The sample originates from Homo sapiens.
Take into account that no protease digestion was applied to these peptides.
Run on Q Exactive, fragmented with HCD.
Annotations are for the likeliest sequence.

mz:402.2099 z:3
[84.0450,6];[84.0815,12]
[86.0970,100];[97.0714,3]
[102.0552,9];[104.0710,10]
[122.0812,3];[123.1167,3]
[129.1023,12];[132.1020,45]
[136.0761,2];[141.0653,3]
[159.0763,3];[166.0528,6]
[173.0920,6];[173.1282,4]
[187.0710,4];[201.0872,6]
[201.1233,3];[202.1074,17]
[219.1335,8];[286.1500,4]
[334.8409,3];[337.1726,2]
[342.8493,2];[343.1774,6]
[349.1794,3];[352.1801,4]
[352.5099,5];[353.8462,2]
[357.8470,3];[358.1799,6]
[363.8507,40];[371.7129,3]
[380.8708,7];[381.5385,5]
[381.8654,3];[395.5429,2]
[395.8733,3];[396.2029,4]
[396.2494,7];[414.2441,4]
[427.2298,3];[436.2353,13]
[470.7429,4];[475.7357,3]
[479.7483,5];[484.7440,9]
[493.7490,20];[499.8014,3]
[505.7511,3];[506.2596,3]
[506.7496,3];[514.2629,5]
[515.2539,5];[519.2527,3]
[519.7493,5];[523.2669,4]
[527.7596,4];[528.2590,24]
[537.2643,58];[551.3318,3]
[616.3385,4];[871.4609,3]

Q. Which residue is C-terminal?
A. L/I (leucine or isoleucine).

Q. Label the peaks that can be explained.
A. Imm-L/I 86.0970, b9^2 537.2643, y1 132.1020, b9-H2O^2 528.2590, b8^2 493.7490, b7^2 436.2353, Imm-K-NH3 84.0815, b8-H2O^2 484.7440, Imm-E 102.0552, y2 219.1335, internal EA 201.0872, Imm-E-H2O 84.0450, internal EA-CO 173.0920, p-H2O^3 396.2029, b2 286.1500, b3 414.2441, b6^2 371.7129, b7 871.4609, b7-H2O^2 427.2298, y2-H2O 201.1233

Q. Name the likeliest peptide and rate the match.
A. REKKEAEDSL
Certainty: confident, 99%